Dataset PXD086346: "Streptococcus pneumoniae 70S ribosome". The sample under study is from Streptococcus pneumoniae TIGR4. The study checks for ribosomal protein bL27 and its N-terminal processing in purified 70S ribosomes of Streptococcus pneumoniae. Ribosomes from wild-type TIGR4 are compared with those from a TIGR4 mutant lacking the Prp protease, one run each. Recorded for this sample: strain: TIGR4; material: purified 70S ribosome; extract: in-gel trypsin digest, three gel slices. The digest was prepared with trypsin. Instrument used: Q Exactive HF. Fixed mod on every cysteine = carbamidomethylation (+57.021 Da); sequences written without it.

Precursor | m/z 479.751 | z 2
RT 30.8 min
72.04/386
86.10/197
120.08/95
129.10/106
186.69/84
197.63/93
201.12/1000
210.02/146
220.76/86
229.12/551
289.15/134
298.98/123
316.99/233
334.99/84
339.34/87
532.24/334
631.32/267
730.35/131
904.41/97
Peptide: DLVVNENR - 90%
Modifications: none
Explained intensity: 56%
Protein match: Sugar ABC transporter, ATP-binding protein (SP_0846, A0A0H2UPF8)
Residues: 263-270
Organism: Streptococcus pneumoniae
Residues whose order the peaks leave open: D1-L2, N5-R8
Peaks accounted for: 532.24 [y4]; 631.32 [y5]; 229.12 [b2]; 201.12 [a2]; 86.10 [imm(L/I)]